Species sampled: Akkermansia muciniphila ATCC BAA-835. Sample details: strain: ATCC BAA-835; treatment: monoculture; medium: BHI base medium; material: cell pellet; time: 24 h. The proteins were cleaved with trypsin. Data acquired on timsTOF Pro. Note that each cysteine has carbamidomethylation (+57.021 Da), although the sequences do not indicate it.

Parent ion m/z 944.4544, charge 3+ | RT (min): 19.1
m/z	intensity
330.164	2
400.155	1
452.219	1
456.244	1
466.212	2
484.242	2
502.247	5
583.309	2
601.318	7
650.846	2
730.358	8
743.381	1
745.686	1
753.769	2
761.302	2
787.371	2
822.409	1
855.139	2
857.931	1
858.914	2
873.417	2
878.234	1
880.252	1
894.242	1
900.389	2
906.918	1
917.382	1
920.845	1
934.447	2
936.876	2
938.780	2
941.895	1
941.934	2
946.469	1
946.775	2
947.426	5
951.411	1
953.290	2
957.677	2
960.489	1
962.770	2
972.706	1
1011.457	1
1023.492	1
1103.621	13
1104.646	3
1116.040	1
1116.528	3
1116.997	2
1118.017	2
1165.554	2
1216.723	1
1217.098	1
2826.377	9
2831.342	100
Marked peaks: 822.409: y14²⁺; 857.931: y15²⁺; 1116.040: y20²⁺; 1165.554: y21²⁺; 502.247: b5; 601.318: b6; 730.358: b7; 787.371: b8; 947.426: b9; 941.934: b18²⁺; 934.447: y17-NH3²⁺; 484.242: b5-H2O; 583.309: b6-H2O; 938.780: parent-NH3³⁺; 2831.342: parent
Likeliest peptide: TLGETVEGCGIADETVIHPLENAYSR
Probability correct: 90%
Other contenders: none close
Calculated monoisotopic mass: 2830.3443 Da | Precursor mass error: -1.0 ppm | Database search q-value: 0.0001 | Organism: Akkermansia muciniphila | Precursor neutral mass: 2830.341 Da | Residues whose order the peaks leave open: T1-T5, G10-I11, D13-H18, P19-R26